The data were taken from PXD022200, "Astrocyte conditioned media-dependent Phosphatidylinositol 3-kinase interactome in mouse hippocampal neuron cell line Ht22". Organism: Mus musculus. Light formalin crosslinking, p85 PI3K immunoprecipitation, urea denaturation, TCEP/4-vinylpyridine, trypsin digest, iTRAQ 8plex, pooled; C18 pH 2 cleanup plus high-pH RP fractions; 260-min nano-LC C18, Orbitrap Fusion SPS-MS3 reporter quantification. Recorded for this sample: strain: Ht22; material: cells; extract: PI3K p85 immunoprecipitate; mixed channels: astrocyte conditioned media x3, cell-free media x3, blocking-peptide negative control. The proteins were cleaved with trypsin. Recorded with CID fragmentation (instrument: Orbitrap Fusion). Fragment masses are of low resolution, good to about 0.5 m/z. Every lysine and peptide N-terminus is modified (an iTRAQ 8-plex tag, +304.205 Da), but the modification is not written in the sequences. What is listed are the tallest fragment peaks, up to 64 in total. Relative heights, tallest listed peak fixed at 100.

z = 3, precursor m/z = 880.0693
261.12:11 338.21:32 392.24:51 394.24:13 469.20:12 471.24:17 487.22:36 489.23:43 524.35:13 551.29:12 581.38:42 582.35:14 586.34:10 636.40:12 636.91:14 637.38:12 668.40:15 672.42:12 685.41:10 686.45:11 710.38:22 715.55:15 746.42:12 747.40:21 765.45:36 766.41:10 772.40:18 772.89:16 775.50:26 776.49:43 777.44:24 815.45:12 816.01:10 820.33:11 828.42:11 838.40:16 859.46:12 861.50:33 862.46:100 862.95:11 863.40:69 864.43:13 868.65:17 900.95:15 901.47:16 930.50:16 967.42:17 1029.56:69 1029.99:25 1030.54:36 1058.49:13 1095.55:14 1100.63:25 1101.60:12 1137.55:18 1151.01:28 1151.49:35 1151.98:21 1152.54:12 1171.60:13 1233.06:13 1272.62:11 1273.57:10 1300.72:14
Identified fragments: 338.21 [y2]; 524.35 [y3]; 581.38 [y4]; 710.38 [y5]; 838.40 [y6]; 967.42 [y7]; 1095.55 [y8]; 859.46 [b4]; 930.50 [b5]; 1100.63 [b7]; 1171.60 [b8]; 1300.72 [b9]; 772.40 [b11^2+]; 900.95 [b13^2+]; 1151.49 [b17^2+]; 392.24 [a1]; 1029.56 [b6 or b15^2+]; 582.35 [y4 isotope]; 1101.60 [b7 isotope]
Match: DEYFAVAAENEQEQEGWYR
How sure: very strong
Modified residues: only the fixed ones | Chemical formula: C110[13C]7H164N29[15N]O40 | Theoretical neutral mass: 2637.1926 Da | Error: -2.5 ppm | Share of listed intensity explained: 33% | Bonds covered: 12 of 18 | Organism: Mus musculus | Observed mass: 2637.186 Da | Residues whose order the peaks leave open: D1-F4, V6-A7, N10-E11, Y18-R19